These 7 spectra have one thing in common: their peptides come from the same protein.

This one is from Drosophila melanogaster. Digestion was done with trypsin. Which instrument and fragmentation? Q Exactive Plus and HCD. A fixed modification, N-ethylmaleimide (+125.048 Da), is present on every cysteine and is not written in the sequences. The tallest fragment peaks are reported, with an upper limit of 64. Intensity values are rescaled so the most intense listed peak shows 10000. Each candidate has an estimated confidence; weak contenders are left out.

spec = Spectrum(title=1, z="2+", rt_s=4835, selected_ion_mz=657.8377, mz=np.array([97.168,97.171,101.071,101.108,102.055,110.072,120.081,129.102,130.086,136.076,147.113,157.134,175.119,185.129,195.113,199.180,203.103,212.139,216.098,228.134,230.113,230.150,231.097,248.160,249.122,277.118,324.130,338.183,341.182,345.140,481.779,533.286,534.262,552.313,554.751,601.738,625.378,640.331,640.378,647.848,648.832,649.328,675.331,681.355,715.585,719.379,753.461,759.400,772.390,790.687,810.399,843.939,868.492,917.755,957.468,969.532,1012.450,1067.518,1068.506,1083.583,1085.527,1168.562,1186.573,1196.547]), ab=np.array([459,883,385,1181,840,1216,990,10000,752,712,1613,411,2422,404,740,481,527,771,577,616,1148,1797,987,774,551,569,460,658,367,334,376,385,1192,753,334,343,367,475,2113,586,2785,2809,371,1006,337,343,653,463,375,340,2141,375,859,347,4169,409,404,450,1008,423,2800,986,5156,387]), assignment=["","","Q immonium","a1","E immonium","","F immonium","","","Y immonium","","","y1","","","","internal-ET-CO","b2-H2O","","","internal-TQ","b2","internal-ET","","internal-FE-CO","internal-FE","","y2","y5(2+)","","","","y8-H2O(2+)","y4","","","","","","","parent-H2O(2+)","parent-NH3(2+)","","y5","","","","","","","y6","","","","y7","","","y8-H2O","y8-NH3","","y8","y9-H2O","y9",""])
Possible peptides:
* KTQFEETIYR 99%

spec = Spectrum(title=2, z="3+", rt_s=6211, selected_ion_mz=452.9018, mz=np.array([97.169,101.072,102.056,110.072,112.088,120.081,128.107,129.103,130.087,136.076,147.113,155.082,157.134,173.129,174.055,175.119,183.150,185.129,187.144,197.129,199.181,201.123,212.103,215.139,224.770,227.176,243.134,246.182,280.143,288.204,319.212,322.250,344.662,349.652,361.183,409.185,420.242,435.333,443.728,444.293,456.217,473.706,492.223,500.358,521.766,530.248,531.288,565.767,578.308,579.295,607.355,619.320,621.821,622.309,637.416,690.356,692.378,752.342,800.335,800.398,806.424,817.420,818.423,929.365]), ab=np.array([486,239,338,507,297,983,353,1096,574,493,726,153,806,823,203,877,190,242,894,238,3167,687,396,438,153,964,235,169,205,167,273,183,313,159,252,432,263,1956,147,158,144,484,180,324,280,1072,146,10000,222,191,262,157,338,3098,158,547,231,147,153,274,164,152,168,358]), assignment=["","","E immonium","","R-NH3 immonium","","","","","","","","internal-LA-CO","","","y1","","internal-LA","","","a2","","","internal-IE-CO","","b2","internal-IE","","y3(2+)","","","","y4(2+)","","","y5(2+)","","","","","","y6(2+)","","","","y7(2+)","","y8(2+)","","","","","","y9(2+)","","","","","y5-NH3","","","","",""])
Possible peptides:
* LLAIEEERCR 99%

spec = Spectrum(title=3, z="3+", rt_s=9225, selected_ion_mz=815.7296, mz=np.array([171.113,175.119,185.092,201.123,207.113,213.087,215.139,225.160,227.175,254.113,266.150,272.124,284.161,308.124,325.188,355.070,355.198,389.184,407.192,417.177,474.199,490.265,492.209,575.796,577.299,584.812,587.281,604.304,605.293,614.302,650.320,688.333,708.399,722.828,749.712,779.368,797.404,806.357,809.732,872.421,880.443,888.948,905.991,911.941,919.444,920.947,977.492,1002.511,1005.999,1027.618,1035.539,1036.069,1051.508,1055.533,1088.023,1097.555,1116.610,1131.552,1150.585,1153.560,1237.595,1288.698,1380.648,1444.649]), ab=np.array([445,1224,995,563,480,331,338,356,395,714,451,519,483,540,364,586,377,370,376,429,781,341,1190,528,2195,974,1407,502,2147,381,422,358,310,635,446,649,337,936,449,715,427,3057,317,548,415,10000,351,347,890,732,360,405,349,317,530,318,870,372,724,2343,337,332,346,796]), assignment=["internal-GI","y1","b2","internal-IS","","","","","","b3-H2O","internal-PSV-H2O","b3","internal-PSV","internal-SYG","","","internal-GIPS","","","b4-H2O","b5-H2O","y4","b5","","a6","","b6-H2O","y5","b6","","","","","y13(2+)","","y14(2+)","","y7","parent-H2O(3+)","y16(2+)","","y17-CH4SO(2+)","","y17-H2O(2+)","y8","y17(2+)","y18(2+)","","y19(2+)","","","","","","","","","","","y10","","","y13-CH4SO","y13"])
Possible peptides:
* SPSYGIPSVIGSM[Oxidation]PHISDNSLDR 99%

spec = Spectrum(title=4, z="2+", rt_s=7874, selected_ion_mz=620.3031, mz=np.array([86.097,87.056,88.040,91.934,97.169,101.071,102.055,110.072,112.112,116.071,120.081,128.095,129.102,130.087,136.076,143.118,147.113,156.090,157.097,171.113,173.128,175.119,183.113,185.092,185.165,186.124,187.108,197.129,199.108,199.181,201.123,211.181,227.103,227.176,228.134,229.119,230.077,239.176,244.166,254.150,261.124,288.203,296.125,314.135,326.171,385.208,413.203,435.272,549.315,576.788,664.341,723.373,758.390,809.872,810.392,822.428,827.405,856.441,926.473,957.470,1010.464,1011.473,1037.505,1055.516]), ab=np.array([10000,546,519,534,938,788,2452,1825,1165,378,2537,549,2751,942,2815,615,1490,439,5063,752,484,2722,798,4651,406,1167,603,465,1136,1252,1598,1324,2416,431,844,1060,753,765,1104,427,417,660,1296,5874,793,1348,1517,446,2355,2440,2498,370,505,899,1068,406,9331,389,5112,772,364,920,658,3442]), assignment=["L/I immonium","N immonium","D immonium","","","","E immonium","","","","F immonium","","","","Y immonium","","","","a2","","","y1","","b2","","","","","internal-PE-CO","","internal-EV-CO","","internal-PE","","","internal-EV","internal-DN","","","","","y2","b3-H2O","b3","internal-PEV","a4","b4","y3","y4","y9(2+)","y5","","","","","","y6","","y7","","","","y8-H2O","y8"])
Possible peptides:
* SPEVYDNFLR 99%

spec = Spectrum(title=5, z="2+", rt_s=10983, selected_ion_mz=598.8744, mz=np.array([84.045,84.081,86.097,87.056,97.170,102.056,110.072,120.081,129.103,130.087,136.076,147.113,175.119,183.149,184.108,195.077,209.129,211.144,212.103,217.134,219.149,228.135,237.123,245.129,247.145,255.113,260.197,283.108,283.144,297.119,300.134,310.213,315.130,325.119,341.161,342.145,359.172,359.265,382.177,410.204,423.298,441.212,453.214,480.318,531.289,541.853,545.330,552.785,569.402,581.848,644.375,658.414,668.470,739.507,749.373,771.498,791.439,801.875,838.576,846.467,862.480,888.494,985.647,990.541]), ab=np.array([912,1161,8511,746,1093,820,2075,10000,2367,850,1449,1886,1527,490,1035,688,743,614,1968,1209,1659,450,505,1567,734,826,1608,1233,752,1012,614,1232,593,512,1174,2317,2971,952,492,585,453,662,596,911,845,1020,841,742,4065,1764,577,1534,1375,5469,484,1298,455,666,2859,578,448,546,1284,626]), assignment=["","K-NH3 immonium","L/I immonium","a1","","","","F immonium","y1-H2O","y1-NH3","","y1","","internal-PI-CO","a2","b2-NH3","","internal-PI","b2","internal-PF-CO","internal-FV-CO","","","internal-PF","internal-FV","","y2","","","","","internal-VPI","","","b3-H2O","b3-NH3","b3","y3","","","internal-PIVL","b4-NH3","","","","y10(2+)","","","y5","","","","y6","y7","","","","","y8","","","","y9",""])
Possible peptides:
* NPFVAVPIVLK 99%

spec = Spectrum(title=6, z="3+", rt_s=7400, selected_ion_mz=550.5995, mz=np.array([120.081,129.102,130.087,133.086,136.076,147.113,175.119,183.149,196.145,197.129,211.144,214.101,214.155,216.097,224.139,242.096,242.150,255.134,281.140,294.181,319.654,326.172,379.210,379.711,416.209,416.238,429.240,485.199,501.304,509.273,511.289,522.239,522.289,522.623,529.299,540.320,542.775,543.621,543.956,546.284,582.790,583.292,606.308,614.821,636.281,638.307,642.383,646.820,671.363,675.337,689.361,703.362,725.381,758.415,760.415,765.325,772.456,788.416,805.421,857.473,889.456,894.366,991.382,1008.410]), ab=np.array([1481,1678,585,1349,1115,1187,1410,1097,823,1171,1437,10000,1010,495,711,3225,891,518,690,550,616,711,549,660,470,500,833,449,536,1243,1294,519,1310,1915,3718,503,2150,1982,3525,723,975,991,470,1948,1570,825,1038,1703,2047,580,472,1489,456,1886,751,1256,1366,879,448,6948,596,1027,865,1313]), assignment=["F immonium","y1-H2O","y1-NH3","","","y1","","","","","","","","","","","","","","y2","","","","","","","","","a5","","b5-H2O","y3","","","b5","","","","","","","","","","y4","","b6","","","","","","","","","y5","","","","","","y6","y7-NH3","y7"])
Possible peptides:
* KAESILNEENCFK 99%

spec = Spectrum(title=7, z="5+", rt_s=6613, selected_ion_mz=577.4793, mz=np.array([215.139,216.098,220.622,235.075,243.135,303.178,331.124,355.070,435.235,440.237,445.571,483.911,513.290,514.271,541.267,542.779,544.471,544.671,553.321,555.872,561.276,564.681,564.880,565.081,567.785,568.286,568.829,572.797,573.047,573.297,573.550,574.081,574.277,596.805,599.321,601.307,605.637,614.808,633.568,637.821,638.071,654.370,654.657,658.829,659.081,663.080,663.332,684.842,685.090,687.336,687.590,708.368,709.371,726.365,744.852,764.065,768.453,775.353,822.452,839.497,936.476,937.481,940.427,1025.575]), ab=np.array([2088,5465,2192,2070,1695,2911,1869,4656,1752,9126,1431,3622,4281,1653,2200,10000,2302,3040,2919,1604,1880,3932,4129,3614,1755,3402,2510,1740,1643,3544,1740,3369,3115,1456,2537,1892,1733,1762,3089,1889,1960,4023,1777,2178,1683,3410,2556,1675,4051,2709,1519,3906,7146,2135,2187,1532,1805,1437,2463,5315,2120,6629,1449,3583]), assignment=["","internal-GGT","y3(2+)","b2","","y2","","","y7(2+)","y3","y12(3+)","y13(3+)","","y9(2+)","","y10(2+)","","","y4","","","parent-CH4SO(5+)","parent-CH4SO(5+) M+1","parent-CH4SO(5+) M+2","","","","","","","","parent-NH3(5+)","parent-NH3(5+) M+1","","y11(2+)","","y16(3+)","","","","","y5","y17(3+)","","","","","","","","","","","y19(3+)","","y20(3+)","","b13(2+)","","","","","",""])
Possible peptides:
* M[Oxidation]STEELSKFHLDDHLGGTSQTIHQR 99%

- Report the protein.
  Paired amphipathic helix protein Sin3a (Sin3A, A0A0B4K765).